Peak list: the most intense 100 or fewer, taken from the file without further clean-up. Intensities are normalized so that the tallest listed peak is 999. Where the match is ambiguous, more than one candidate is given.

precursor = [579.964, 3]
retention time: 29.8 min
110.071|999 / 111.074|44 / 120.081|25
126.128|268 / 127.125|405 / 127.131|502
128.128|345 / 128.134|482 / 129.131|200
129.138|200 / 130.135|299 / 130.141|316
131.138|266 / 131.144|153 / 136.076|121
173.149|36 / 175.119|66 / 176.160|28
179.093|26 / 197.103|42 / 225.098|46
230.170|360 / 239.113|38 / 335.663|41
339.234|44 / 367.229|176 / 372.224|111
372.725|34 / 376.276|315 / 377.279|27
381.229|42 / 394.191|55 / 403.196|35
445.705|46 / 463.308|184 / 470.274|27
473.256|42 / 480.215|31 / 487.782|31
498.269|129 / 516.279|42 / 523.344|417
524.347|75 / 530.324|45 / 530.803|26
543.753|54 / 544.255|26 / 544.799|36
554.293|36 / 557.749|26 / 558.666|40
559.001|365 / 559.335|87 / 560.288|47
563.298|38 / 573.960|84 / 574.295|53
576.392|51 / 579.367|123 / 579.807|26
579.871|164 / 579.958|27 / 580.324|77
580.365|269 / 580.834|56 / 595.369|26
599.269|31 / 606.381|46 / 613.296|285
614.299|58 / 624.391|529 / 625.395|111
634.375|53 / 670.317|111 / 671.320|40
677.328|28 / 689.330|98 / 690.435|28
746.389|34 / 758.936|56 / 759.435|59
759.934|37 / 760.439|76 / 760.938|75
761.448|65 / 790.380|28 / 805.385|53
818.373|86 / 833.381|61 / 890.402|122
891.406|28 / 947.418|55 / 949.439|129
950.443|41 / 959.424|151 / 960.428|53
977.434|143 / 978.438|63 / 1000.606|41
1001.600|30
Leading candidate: (+229.16)-HMN(+0.98)GYGSHTFK(+229.16)
Estimated probability: 99%
Modified residues: a TMT 6/10/11-plex tag on the N-terminus, deamidation on N3 and a TMT 6/10/11-plex tag on K11
Explained intensity: 75%
Bonds covered: 10 of 10
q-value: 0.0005
Order taken from the database: none
Peaks accounted for: 376.276 is y1 | 523.344 is y2 | 624.391 is y3 | 381.229 is y4++ | 563.298 is y8++ | 367.229 is b1 | 498.269 is b2 | 613.296 is b3 | 670.317 is b4 | 335.663 is b4++ | 833.381 is b5 | 890.402 is b6 | 445.705 is b6++ | 977.434 is b7 | 557.749 is b8++ | 606.381 is y3-H2O | 372.224 is y4-H2O++ | 554.293 is y8-H2O++ | 677.328 is y10-H2O++ | 959.424 is b7-H2O | 480.215 is b7-H2O++ | 599.269 is b9-H2O++ | 339.234 is a1 | 470.274 is a2 | 805.385 is a5 | 949.439 is a7 | 573.960 is parent-H2O+++ | 197.103 is SH-CO internal | 225.098 is SH internal | 239.113 is HT internal | 110.071 is immonium H | 120.081 is immonium F | 136.076 is immonium Y | 230.170 is tag ion | 126.128 is tag reporter | 127.125 is tag reporter | 127.131 is tag reporter | 128.128 is tag reporter | 128.134 is tag reporter | 129.131 is tag reporter | 129.138 is tag reporter | 130.135 is tag reporter | 130.141 is tag reporter | 131.138 is tag reporter | 131.144 is tag reporter | 111.074 is immonium H isotope | 372.725 is y4-H2O++ isotope | 377.279 is y1 isotope | 524.347 is y2 isotope | 574.295 is parent-H2O+++ isotope | 614.299 is b3 isotope | 625.395 is y3 isotope | 671.320 is b4 isotope | 891.406 is b6 isotope | 950.443 is a7 isotope | 960.428 is b7-H2O isotope | 978.438 is b7 isotope

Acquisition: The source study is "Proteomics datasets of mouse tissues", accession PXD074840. Material from Mus musculus was analysed. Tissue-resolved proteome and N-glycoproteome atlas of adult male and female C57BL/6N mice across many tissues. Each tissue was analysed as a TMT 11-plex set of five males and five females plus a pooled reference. Tissue lysis in RIPA, acetone precipitation, trypsin digestion, TMT11plex labelling, ZIC-HILIC glycopeptide enrichment; Vanquish Neo nanoLC, Orbitrap Exploris 240, DDA stepped HCD. The digestion used trypsin. Acquisition: HCD on Orbitrap Exploris 240.